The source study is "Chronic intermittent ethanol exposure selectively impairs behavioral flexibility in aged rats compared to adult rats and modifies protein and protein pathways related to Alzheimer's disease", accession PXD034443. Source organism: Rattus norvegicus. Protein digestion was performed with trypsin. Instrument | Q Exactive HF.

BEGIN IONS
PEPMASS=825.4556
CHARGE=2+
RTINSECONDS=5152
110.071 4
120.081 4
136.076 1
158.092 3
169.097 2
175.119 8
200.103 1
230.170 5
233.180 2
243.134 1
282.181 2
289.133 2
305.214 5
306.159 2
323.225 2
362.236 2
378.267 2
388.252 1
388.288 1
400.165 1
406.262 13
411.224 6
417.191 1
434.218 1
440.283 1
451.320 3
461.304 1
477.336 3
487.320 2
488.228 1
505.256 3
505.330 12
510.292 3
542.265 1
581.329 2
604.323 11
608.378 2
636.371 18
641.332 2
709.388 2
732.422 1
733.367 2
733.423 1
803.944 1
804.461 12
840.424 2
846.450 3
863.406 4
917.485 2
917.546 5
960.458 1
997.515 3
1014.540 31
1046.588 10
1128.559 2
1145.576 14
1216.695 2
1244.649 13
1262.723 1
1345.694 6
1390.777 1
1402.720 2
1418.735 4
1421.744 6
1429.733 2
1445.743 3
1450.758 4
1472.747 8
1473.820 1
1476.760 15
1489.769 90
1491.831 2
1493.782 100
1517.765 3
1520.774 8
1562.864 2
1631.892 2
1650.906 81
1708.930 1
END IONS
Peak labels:
mz,ion
175.119,y1 +R
306.159,y2 +M
434.218,y3 +Q
505.256,y4 +A
604.323,y5 +V
733.367,y6 +E
846.450,y7 +L
917.485,y8 +A
1014.540,y9 +P
1145.576,y10 +M
1244.649,y11 +V
406.262,b1 +[+304.2071]-T
505.330,b2 +V
636.371,b3 +M
733.423,b4 +P
804.461,b5 +A
917.546,b6 +L
1046.588,b7 +E
1216.695,b9 +VA
158.092,y1-NH3
289.133,y2-NH3
417.191,y3-NH3
488.228,y4-NH3
997.515,y9-NH3
1128.559,y10-NH3
487.320,b2-H2O
378.267,a1
477.336,a2
608.378,a3
282.181,internal PAL
411.224,internal PALE
510.292,internal PALEV
581.329,internal PALEVA
305.214,intact tag
Assignment: [+304.2071]-TVMPALEVAQMR 99%
Mods: a TMTpro tag on the N-terminus
Elemental formula: C65[13C]7H125N17[15N]2O20S2
Intensity explained: 34%
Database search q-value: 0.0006
Protein's organism: Rattus norvegicus
Neutral mass: 1648.897 Da